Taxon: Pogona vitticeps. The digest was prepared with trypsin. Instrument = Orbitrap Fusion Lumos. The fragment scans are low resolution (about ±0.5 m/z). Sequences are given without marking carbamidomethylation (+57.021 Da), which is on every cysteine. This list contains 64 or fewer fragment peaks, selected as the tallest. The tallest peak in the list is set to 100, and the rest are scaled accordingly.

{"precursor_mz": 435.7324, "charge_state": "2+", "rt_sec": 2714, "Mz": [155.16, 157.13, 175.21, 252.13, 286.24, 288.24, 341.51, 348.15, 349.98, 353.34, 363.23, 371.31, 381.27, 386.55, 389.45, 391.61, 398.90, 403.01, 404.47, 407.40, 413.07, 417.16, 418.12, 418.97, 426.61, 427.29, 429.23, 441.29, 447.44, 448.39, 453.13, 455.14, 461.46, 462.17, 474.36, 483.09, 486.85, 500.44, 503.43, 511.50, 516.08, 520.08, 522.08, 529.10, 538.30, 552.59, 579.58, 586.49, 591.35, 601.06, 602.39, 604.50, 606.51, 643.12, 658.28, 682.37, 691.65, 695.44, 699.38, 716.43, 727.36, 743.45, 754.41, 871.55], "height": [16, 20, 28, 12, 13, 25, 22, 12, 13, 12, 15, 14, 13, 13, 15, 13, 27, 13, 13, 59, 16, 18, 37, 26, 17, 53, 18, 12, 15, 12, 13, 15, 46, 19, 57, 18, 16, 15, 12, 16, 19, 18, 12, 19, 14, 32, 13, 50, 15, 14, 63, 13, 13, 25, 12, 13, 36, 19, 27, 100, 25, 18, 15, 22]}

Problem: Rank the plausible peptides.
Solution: GPNQWIR 99%

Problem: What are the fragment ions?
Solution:
- b2, 155.16
- y1-H2O, 157.13
- y1, 175.21
- b3-NH3, 252.13
- y2, 288.24
- y6++, 407.40
- y3, 474.36
- y4, 602.39
- y5-NH3, 699.38
- y5, 716.43